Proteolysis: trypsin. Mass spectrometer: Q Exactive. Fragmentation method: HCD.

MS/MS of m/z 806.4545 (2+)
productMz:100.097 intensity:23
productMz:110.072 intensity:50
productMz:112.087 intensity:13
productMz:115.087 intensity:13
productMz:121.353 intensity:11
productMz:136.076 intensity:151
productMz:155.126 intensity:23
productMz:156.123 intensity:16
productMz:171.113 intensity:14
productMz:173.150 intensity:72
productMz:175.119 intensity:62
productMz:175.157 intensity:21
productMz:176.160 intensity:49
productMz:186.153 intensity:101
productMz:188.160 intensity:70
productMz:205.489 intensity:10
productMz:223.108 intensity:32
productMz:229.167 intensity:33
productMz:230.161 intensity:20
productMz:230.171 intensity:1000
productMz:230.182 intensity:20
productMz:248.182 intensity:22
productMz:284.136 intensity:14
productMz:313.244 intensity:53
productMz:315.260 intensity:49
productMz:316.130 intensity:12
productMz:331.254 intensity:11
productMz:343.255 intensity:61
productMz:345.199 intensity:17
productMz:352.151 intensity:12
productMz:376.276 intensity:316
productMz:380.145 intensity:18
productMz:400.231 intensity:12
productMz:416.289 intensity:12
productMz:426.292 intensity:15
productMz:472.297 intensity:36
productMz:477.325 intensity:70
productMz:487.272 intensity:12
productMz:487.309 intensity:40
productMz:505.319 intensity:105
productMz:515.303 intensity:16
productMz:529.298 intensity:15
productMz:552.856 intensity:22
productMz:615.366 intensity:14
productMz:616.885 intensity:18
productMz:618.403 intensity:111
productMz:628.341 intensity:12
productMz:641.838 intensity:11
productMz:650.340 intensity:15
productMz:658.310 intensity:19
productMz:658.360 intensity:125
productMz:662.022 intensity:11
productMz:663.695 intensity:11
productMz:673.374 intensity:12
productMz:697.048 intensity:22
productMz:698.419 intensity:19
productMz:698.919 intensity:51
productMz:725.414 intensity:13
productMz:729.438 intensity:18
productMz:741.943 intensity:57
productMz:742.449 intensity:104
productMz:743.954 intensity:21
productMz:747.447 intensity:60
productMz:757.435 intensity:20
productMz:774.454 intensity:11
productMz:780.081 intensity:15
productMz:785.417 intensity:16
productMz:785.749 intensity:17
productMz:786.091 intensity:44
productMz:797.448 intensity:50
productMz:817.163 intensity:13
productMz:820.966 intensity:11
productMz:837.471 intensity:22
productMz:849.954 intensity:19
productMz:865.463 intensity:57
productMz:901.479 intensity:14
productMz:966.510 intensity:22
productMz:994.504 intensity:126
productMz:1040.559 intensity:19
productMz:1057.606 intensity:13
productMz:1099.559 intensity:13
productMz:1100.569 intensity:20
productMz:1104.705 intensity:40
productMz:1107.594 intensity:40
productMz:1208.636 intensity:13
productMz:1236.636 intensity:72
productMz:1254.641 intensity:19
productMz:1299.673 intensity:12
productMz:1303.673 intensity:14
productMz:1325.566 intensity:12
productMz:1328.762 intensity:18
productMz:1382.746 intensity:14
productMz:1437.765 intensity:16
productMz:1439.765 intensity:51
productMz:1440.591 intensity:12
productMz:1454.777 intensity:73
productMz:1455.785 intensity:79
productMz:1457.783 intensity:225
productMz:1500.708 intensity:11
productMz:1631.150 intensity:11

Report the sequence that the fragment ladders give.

Precursor m/z 806.4545 at 2+ works out to 1610.894 Da neutral mass.

From a start of water plus a proton (19.018), the y ions read from the C-terminal end:
y1 376.276: +357.258 = K(+229.16)
y2 505.319: +129.043 = E
y3 618.403: +113.084 = L/I
y4 747.447: +129.044 = E
y5 1104.705: +357.258 = K(+229.16)
Whole peptide (MH+) minus the last y ion: 507.20 = an unassigned stretch

b ions read from the N-terminal end; the starting point is a proton (1.007):
b ion 380.145: +379.138 = an unassigned stretch
b ion 865.463: +485.318 = a gap (could be K(+229.16) + Q, in either order)
b ion 994.504: +129.041 = E
b ion 1107.594: +113.090 = L/I
b ion 1236.636: +129.042 = E
Beyond the last b ion, up to the whole peptide (MH+, less water): 357.26 = K(+229.16)

Between the cleavages of b 380.145 and y 1104.705, by the precursor mass: 128.06 = Q

That gives {379.138}QK(+229.16)ELEK(+229.16); these steps do not settle the rest. L = Leu or Ile.

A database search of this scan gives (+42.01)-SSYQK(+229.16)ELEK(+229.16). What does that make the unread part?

379.138 = (+42.01)-SSY (calculated 379.138)
Calculated mass 1610.892 Da; observed 1610.894 Da.

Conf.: 99%
Identified fragments:
ion	m/z
y1 +K(+229.16)	376.276
y2 +E	505.319
y3 +L	618.403
y4 +E	747.447
y5 +K(+229.16)	1104.705
y5^2	552.856
y6^2 +Q	616.885
y7^2 +Y	698.419
b3 +(+42.01)-SSY	380.145
b5 +QK(+229.16)	865.463
b6 +E	994.504
b7 +L	1107.594
b8 +E	1236.636
y2-H2O	487.309
y4-H2O	729.438
a3	352.151
a5	837.471
a6	966.510
a8	1208.636
p-H2O^2	797.448
internal QK(+229.16)E	615.366
imm. Y	136.076
cleaved tag	230.171